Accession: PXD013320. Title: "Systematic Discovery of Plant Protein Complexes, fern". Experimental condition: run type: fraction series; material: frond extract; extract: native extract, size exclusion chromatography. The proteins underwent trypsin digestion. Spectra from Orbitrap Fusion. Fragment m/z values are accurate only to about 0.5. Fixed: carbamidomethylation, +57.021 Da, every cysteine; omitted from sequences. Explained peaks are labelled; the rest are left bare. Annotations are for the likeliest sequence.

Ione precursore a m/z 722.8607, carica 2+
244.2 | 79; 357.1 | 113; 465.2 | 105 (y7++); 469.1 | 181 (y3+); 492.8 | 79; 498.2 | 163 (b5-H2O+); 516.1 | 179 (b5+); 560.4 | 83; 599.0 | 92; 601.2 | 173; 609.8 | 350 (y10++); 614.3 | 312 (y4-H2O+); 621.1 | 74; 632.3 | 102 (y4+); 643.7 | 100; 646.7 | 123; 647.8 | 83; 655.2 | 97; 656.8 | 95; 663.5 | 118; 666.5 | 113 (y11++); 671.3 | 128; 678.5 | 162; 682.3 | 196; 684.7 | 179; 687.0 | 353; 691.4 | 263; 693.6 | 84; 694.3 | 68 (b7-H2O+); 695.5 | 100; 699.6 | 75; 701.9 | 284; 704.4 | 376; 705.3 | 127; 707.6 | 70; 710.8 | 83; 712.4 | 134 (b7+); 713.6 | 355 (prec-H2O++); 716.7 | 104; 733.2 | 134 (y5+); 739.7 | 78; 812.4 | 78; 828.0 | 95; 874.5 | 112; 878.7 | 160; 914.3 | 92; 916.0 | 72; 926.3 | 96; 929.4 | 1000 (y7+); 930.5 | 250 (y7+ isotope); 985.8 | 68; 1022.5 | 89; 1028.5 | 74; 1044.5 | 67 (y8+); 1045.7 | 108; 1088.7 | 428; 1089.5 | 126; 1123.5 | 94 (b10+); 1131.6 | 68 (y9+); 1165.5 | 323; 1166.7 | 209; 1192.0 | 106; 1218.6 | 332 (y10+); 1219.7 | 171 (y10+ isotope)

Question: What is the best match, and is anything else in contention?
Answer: LLSSDPVTYFM[Oxidation]R (99%)

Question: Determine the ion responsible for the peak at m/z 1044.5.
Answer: Peak m/z 1044.5 -> y8+: the last 8 residues (DPVTYFMR), charge 1+.

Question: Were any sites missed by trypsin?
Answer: No missed cleavages.

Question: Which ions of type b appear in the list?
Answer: b5, b7 and b10.

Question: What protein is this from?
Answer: Lipoxygenase (KP509_04G085100, A0A8T2UYV8), residues 830 to 841.